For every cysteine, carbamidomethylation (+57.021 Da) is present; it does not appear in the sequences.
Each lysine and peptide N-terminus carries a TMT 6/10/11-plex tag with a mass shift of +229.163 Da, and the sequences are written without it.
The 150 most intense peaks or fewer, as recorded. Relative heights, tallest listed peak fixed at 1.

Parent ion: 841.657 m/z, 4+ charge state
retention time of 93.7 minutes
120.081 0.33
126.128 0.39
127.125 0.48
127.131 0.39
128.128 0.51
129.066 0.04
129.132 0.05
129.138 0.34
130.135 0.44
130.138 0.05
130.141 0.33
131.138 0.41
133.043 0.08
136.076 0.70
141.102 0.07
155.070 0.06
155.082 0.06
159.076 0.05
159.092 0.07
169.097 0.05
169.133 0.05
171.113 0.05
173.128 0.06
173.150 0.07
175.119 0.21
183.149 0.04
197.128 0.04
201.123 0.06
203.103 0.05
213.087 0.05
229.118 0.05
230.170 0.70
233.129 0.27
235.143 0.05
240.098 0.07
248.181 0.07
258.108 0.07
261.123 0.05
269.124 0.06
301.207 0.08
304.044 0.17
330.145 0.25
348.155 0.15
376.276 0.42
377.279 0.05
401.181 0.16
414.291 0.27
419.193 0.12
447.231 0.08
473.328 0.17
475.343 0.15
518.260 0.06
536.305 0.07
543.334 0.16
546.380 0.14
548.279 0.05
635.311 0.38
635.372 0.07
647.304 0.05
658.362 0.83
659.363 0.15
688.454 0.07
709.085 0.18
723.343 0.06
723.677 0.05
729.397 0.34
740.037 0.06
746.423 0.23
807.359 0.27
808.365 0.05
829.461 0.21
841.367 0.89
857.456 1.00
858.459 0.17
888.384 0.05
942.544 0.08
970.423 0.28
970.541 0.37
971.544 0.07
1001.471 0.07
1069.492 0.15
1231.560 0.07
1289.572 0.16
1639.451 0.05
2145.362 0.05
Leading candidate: ALEDAQIPYSAVEQACVGYVYGDSTSGQR 99%
Explained intensity: 72%
Protein: Sterol carrier protein 2 (Scp2, P32020)
Neutral mass: 3362.599 Da
Residues the ladder does not order: P8-V17, G18-Y19, G22-D23, S26-Q28
Fragment annotation: tag reporter at 126.128, tag reporter at 127.125, tag reporter at 127.131, tag reporter at 128.128, tag reporter at 129.132, tag reporter at 129.138, tag reporter at 130.135, tag reporter at 130.138, tag reporter at 130.141, tag reporter at 131.138, imm C(cam) at 133.043, imm Y at 136.076, int. SA at 159.076, int. AV at 171.113, y1 at 175.119, int. VE-28 at 201.123, int. VE at 229.118, whole tag at 230.170, int. PY-28 at 233.129, int. EQ-18 at 240.098, int. EQ at 258.108, int. PY at 261.123, b1 at 301.207, int. PYS-18 at 330.145, int. PYS at 348.155, b2 at 414.291, int. PYSA at 419.193, y4 at 447.231, int. PYSAV at 518.260, b3 at 543.334, y5 at 548.279, y6 at 635.311, int. PYSAVE at 647.304, b4 at 658.362, b4 isotope at 659.363, b5 at 729.397, y8 at 807.359, y8 isotope at 808.365, a6 at 829.461, b6 at 857.456, b6 isotope at 858.459, a7 at 942.544, y9 at 970.423, b7 at 970.541, b7 isotope at 971.544, y10 at 1069.492, y12 at 1289.572

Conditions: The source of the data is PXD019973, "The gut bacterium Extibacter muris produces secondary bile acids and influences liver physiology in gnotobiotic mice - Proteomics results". The origin of the sample is Mus musculus. Conditions of this sample: material: liver. Protein digestion was performed with trypsin. Spectra from Q Exactive HF.